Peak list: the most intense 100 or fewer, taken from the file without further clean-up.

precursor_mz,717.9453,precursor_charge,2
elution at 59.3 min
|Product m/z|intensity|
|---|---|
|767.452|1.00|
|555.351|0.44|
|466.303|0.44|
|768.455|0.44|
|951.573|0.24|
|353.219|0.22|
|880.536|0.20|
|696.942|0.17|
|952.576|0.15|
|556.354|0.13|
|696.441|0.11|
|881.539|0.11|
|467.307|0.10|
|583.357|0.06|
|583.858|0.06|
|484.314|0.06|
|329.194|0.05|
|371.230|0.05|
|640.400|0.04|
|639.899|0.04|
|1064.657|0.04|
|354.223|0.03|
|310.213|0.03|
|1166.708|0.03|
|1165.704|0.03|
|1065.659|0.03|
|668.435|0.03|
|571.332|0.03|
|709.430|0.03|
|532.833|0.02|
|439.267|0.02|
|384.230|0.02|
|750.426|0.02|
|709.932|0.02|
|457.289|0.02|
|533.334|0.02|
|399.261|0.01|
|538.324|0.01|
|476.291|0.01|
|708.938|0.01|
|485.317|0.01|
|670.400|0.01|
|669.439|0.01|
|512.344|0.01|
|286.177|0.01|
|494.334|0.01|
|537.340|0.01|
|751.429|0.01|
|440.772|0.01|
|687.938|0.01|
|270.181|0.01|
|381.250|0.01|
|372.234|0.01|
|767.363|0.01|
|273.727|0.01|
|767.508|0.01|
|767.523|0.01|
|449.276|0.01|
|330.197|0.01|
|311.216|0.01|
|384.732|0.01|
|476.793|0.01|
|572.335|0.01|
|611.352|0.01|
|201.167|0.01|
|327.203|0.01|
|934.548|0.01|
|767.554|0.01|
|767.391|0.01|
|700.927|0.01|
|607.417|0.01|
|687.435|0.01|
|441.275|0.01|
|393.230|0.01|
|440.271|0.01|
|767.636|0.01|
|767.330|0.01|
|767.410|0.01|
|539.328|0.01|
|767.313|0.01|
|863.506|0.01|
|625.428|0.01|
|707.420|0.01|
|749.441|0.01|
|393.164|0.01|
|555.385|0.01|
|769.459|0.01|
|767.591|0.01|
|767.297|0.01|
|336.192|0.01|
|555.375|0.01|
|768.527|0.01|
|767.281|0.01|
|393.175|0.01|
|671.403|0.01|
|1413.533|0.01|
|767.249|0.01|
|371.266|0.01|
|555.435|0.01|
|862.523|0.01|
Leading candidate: [Carbamyl]-LITLAIPVNKPGR (0.90)
PTMs: carbamylation on the N-terminus
Molecular formula: C65H115N19O17
Precursor mass error: +2.9 ppm
Intensity explained: 79%
Cleavages seen: 10 of 12
What each peak is:
329.19	y3
457.29	y4
571.33	y5
670.40	y6
767.45	y7
384.23	y7++
880.54	y8
440.77	y8++
951.57	y9
476.29	y9++
1064.66	y10
532.83	y10++
1165.70	y11
583.36	y11++
639.90	y12++
270.18	b2
371.23	b3
484.31	b4
555.35	b5
668.44	b6
750.43	y7-NH3
863.51	y8-NH3
934.55	y9-NH3
353.22	b3-H2O
466.30	b4-H2O
537.34	b5-H2O
708.94	p-H2O++
709.43	p-NH3++
286.18	internal-TLA
310.21	internal-IPV
381.25	internal-AIPV
399.26	internal-ITLA
439.27	internal-PVNK
311.22	internal-IPV isotope
330.20	y3 isotope
354.22	b3-H2O isotope
372.23	b3 isotope
384.73	y7++ isotope
440.27	internal-PVNK isotope
441.28	y8++ isotope
467.31	b4-H2O isotope
476.79	y9++ isotope
485.32	b4 isotope
533.33	y10++ isotope
572.34	y5 isotope
583.86	y11++ isotope
640.40	y12++ isotope
669.44	b6 isotope
671.40	y6 isotope
709.93	p-NH3++ isotope
751.43	y7-NH3 isotope
881.54	y8 isotope
952.58	y9 isotope
1065.66	y10 isotope
1166.71	y11 isotope

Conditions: Protease for the digest: trypsin. Fragmentation: CID; instrument: LTQ Orbitrap.